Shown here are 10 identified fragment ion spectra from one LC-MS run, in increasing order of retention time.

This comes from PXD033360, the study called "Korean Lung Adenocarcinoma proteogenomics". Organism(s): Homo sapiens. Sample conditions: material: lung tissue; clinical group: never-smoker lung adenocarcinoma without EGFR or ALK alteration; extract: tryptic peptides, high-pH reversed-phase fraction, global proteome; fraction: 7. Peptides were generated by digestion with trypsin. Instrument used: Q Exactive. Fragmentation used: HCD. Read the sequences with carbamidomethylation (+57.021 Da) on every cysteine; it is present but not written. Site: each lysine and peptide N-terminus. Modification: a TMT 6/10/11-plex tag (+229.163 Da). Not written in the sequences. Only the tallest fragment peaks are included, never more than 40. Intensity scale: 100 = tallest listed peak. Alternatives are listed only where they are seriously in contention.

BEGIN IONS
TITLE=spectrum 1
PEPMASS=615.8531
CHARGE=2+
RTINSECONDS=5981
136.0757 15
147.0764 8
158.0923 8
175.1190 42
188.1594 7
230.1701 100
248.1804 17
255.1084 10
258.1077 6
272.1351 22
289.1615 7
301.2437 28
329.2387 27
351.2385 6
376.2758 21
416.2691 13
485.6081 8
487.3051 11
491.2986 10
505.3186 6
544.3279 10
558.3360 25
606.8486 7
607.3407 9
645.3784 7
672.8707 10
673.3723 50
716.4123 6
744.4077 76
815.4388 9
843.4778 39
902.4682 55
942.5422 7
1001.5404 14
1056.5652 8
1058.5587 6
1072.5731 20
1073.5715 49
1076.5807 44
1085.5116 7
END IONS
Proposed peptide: VSAGEAVVNR
Posterior probability: 0.99
Other possibilities: n/a
Chemical formula: C49[13C]4H92N15[15N]O17
Share of listed intensity explained: 68%
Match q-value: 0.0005
Measured neutral mass: 1229.692 Da
Labelled peaks:
- 175.12: y1
- 289.16: y2
- 558.34: y5
- 815.44: y8
- 902.47: y9
- 329.24: b1
- 416.27: b2
- 487.31: b3
- 544.33: b4
- 673.37: b5
- 744.41: b6
- 843.48: b7
- 942.54: b8
- 158.09: y1-NH3
- 272.14: y2-NH3
- 301.24: a1
- 645.38: a5
- 716.41: a6
- 606.85: precursor-H2O²⁺
- 607.34: precursor-NH3²⁺
- 258.11: internal AGE
- 230.17: cleaved tag

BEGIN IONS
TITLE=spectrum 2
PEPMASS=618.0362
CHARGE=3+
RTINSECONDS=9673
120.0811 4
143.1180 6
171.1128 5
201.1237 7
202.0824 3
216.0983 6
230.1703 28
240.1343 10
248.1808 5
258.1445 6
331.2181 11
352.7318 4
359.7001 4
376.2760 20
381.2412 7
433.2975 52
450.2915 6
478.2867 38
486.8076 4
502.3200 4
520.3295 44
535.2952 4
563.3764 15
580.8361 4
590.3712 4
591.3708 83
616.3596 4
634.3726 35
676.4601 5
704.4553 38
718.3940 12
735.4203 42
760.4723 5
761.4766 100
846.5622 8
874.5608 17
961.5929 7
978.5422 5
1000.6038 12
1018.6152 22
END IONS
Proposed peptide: TFIIGISGVTNSGK
Posterior probability: 0.99
Other possibilities: n/a
Chemical formula: C78[13C]8H144N18[15N]2O24
Share of listed intensity explained: 95%
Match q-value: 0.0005
Measured neutral mass: 1851.087 Da
Labelled peaks:
- 376.28: y1
- 433.30: y2
- 520.33: y3
- 634.37: y4
- 735.42: y5
- 978.54: y8
- 331.22: b1
- 478.29: b2
- 591.37: b3
- 704.46: b4
- 761.48: b5
- 874.56: b6
- 961.59: b7
- 1018.62: b8
- 502.32: y3-H2O
- 616.36: y4-H2O
- 718.39: y5-NH3
- 359.70: y5-NH3²⁺
- 1000.60: b8-H2O
- 450.29: a2
- 563.38: a3
- 676.46: a4
- 846.56: a6
- 143.12: internal IG-CO
- 171.11: internal IG
- 201.12: internal IS
- 202.08: internal NS
- 216.10: internal TN
- 240.13: internal GIS-H2O
- 258.14: internal GIS
- 120.08: imm F
- 230.17: cleaved tag

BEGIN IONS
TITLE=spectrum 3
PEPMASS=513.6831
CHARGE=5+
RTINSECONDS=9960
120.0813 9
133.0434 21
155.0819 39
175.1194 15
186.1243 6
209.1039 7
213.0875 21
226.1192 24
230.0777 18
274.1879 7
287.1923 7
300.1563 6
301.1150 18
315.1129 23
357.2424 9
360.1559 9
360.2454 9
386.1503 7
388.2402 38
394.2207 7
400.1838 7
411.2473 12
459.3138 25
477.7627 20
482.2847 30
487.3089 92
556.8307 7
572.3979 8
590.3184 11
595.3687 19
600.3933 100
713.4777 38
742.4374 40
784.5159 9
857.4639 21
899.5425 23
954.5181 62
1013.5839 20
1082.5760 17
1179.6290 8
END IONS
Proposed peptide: GTVLLADNVICPGAPDFLAHVR
Posterior probability: 0.99
Other possibilities: n/a
Chemical formula: C112[13C]4H187N30[15N]O32S
Share of listed intensity explained: 98%
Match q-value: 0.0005
Measured neutral mass: 2563.379 Da
Labelled peaks:
- 175.12: y1
- 274.19: y2
- 411.25: y3
- 482.28: y4
- 595.37: y5
- 742.44: y6
- 857.46: y7
- 954.52: y8
- 477.76: y8²⁺
- 1082.58: y10
- 1179.63: y11
- 590.32: y11²⁺
- 287.19: b1
- 388.24: b2
- 487.31: b3
- 600.39: b4
- 713.48: b5
- 784.52: b6
- 899.54: b7
- 1013.58: b8
- 394.22: y3-NH3
- 360.25: a2
- 459.31: a3
- 572.40: a4
- 155.08: internal PG
- 209.10: internal AH
- 213.09: internal PD
- 226.12: internal PGA
- 230.08: internal DN
- 300.16: internal LAD
- 301.12: internal ADN
- 315.11: internal CPG
- 360.16: internal PDF
- 386.15: internal CPGA
- 400.18: internal ADNV
- 120.08: imm F
- 133.04: imm C(cam)

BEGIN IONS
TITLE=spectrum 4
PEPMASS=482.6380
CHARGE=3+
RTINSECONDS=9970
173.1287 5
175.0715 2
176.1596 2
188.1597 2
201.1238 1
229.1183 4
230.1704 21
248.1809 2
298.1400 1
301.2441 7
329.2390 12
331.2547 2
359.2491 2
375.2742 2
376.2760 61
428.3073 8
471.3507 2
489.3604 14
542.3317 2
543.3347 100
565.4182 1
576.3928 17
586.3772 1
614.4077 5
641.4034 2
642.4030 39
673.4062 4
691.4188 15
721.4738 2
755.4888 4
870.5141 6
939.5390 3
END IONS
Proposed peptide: VVDVLDSIK
Posterior probability: 0.99
Other possibilities: n/a
Chemical formula: C60[13C]8H118N12[15N]2O19
Share of listed intensity explained: 94%
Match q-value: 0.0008
Measured neutral mass: 1444.892 Da
Labelled peaks:
- 376.28: y1
- 489.36: y2
- 576.39: y3
- 691.42: y4
- 329.24: b1
- 428.31: b2
- 543.33: b3
- 642.40: b4
- 755.49: b5
- 870.51: b6
- 359.25: y1-NH3
- 471.35: y2-H2O
- 673.41: y4-H2O
- 939.54: b7-H2O
- 301.24: a1
- 614.41: a4
- 173.13: internal SI-CO
- 201.12: internal SI
- 229.12: internal LD
- 230.17: cleaved tag

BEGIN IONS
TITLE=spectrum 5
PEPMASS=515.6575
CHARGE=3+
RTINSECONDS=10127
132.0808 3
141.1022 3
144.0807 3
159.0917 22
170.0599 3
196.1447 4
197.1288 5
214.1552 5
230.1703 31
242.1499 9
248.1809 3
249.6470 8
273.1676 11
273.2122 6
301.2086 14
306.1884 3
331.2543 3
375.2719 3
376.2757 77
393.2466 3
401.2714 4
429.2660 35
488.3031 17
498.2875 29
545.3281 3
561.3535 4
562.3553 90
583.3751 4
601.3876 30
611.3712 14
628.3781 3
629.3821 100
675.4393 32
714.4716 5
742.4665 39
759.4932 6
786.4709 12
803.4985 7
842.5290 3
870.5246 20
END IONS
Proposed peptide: AQSLLQLWK
Posterior probability: 0.99
Other possibilities: n/a
Chemical formula: C67[13C]8H123N15[15N]2O17
Share of listed intensity explained: 91%
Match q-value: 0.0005
Measured neutral mass: 1543.951 Da
Labelled peaks:
- 376.28: y1
- 562.36: y2
- 675.44: y3
- 803.50: y4
- 301.21: b1
- 429.27: b2
- 629.38: b4
- 742.47: b5
- 870.52: b6
- 545.33: y2-NH3
- 273.17: y2-NH3²⁺
- 786.47: y4-NH3
- 498.29: b3-H2O
- 611.37: b4-H2O
- 273.21: a1
- 401.27: a2
- 488.30: a3
- 601.39: a4
- 714.47: a5
- 842.53: a6
- 214.16: internal LQ-CO
- 242.15: internal LQ
- 159.09: imm W
- 230.17: cleaved tag

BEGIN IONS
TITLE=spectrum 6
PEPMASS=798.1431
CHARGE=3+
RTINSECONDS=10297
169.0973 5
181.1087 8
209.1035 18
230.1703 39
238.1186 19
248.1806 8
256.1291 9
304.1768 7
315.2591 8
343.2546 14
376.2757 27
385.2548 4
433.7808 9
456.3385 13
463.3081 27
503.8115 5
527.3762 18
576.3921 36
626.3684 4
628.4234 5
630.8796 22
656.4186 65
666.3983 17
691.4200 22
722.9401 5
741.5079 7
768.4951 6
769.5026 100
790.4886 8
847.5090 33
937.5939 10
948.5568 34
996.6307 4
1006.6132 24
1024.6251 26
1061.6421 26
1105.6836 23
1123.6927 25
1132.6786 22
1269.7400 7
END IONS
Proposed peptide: LLAELPASVHALTGVDLSK
Posterior probability: 0.99
Other possibilities: n/a
Chemical formula: C103[13C]8H188N24[15N]2O31
Share of listed intensity explained: 95%
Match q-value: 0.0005
Measured neutral mass: 2391.407 Da
Labelled peaks:
- 376.28: y1
- 463.31: y2
- 576.39: y3
- 691.42: y4
- 790.49: y5
- 847.51: y6
- 948.56: y7
- 1061.64: y8
- 1132.68: y9
- 1269.74: y10
- 343.25: b1
- 456.34: b2
- 527.38: b3
- 656.42: b4
- 769.50: b5
- 937.59: b7
- 1024.63: b8
- 1123.69: b9
- 630.88: b10²⁺
- 666.40: b11²⁺
- 722.94: b12²⁺
- 626.37: y10-H2O²⁺
- 1006.61: b8-H2O
- 1105.68: b9-H2O
- 315.26: a1
- 628.42: a4
- 741.51: a5
- 996.63: a8
- 169.10: internal PA
- 181.11: internal HA-CO
- 209.10: internal HA
- 238.12: internal PAS-H2O
- 256.13: internal PAS
- 230.17: cleaved tag

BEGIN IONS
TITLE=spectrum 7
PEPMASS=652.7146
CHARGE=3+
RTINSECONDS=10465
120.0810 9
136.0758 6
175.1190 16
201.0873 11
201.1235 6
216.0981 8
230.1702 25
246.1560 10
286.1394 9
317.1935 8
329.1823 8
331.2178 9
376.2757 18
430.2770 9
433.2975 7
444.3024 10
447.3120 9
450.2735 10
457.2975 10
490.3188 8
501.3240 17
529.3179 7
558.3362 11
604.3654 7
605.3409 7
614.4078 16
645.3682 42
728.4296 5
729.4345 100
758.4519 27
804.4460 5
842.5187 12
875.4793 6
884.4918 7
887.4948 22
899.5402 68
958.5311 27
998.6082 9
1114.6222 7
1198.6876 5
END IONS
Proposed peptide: TIGLDIGVAEISQLAAR
Posterior probability: 0.99
Other possibilities: n/a
Chemical formula: C83[13C]4H151N22[15N]O27
Share of listed intensity explained: 80%
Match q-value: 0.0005
Measured neutral mass: 1955.122 Da
Labelled peaks:
- 175.12: y1
- 246.16: y2
- 317.19: y3
- 430.28: y4
- 558.34: y5
- 645.37: y6
- 758.45: y7
- 887.49: y8
- 958.53: y9
- 1114.62: y11
- 331.22: b1
- 444.30: b2
- 501.32: b3
- 614.41: b4
- 729.43: b5
- 842.52: b6
- 899.54: b7
- 998.61: b8
- 1198.69: b10
- 201.09: internal AE
- 201.12: internal IS
- 216.10: internal SQ
- 286.14: internal GLD
- 329.18: internal ISQ
- 230.17: cleaved tag

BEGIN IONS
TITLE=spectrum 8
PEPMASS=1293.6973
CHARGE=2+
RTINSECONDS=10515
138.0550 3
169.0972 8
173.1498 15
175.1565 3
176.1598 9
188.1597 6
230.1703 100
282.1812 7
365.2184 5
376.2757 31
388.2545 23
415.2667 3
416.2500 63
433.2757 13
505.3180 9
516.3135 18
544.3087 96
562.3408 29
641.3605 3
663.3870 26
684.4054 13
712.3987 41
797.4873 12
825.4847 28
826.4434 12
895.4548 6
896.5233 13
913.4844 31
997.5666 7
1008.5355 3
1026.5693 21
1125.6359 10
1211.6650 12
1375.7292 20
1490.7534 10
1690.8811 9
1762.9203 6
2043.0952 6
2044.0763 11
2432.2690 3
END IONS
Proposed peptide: WQPAIATVDSYVISYTGEK
Posterior probability: 0.99
Other possibilities: n/a
Chemical formula: C114[13C]8H186N24[15N]2O35
Share of listed intensity explained: 88%
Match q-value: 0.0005
Measured neutral mass: 2585.380 Da
Labelled peaks:
- 376.28: y1
- 505.32: y2
- 562.34: y3
- 663.39: y4
- 826.44: y5
- 913.48: y6
- 1026.57: y7
- 1125.64: y8
- 1375.73: y10
- 1490.75: y11
- 1690.88: y13
- 2043.10: y17
- 416.25: b1
- 544.31: b2
- 641.36: b3
- 712.40: b4
- 825.48: b5
- 896.52: b6
- 997.57: b7
- 1211.67: b9
- 388.25: a1
- 516.31: a2
- 684.41: a4
- 797.49: a5
- 169.10: internal PA
- 282.18: internal PAI
- 230.17: cleaved tag

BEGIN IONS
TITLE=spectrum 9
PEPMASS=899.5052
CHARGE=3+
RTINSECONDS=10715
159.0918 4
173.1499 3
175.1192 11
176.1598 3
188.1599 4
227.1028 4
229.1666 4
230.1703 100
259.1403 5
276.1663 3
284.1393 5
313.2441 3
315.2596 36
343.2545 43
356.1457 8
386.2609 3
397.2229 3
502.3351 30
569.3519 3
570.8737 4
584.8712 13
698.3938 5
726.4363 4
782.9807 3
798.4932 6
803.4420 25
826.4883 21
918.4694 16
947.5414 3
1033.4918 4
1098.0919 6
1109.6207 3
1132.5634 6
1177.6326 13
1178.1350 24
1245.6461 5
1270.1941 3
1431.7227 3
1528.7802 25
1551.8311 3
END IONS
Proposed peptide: IPEELKPWLVDDWDLITR
Posterior probability: 0.99
Other possibilities: n/a
Chemical formula: C121[13C]8H200N26[15N]2O34
Share of listed intensity explained: 92%
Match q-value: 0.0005
Measured neutral mass: 2695.494 Da
Labelled peaks:
- 175.12: y1
- 276.17: y2
- 502.34: y4
- 803.44: y6
- 918.47: y7
- 1033.49: y8
- 1132.56: y9
- 1245.65: y10
- 1431.72: y11
- 1528.78: y12
- 1177.63: y17²⁺
- 343.25: b1
- 569.35: b3
- 698.39: b4
- 584.87: b6²⁺
- 726.44: b8²⁺
- 782.98: b9²⁺
- 947.54: b12²⁺
- 1098.09: b14²⁺
- 259.14: y2-NH3
- 315.26: a1
- 227.10: internal PE
- 284.14: internal PW
- 356.15: internal PEE
- 397.22: internal PWL
- 826.49: internal PEELK
- 159.09: imm W
- 230.17: cleaved tag
- 1178.14: y17²⁺ iso1

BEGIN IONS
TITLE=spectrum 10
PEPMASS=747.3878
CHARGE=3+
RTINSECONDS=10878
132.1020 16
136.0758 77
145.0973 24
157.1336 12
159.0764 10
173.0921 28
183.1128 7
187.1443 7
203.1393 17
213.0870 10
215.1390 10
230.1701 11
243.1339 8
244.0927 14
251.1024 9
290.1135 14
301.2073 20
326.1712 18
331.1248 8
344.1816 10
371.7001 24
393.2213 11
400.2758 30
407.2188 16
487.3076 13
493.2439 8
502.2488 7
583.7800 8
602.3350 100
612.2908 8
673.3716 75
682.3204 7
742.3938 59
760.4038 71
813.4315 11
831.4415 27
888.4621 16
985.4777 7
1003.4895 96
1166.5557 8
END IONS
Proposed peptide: AATAESQDYGQDLEGVK
Posterior probability: 0.90
Other possibilities: n/a
Chemical formula: C90[13C]8H156N22[15N]2O35
Share of listed intensity explained: 57%
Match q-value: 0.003
Measured neutral mass: 2239.142 Da
Labelled peaks:
- 301.21: b1
- 673.37: b5
- 760.40: b6
- 888.46: b7
- 1003.49: b8
- 1166.56: b9
- 742.39: b6-H2O
- 985.48: b8-H2O
- 145.10: internal AT-CO
- 173.09: internal AT
- 215.14: internal LE-CO
- 243.13: internal LE
- 244.09: internal QD
- 331.12: internal SQD
- 136.08: imm Y
- 230.17: cleaved tag